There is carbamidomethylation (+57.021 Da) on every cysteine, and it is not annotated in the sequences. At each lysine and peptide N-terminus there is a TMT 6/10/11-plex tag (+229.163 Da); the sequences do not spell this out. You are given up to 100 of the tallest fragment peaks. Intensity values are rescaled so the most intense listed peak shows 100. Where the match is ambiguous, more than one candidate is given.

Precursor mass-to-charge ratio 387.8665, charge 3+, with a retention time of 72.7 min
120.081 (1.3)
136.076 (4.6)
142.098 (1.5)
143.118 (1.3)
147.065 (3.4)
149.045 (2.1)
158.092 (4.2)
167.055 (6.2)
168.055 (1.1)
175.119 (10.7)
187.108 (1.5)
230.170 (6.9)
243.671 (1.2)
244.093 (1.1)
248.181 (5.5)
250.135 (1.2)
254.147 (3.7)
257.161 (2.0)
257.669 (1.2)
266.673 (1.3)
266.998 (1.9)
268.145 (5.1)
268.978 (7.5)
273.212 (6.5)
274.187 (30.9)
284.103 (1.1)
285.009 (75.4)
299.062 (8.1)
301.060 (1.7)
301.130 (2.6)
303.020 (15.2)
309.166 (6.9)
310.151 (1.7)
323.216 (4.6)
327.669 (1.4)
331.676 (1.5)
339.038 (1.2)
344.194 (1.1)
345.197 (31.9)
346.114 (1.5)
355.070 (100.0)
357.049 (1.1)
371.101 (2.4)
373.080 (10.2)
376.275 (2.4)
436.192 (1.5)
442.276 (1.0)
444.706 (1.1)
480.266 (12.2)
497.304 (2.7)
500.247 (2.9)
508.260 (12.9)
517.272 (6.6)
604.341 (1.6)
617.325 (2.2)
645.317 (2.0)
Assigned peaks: 175.119 (y_1), 274.187 (y_2), 517.272 (y_4), 327.669 (y_5++), 345.197 (b_1), 508.260 (b_2), 645.317 (b_3), 444.706 (b_5++), 158.092 (y_1-NH3), 257.161 (y_2-NH3), 500.247 (y_4-NH3), 250.135 (y_4-H2O++), 436.192 (b_5-NH3++), 480.266 (a_2), 617.325 (a_3), 136.076 (Imm-Y), 230.170 (intact tag)
Candidate: DYHQDVR
Match confidence: 98%
Other candidates: n/a
PTMs: only the fixed ones; Molecular formula: C47[13C]4H77N14[15N]O16; Monoisotopic mass: 1160.5777 Da; Error: -0.0 ppm; Share of listed intensity explained: 31%; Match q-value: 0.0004

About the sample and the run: The origin of the sample is Homo sapiens. Sample details: material: lung tissue; clinical group: never-smoker lung adenocarcinoma without EGFR or ALK alteration; extract: tryptic peptides, high-pH reversed-phase fraction, global proteome; fraction: 8. Digestion protease: trypsin. Precursors were fragmented using HCD; instrument: Q Exactive.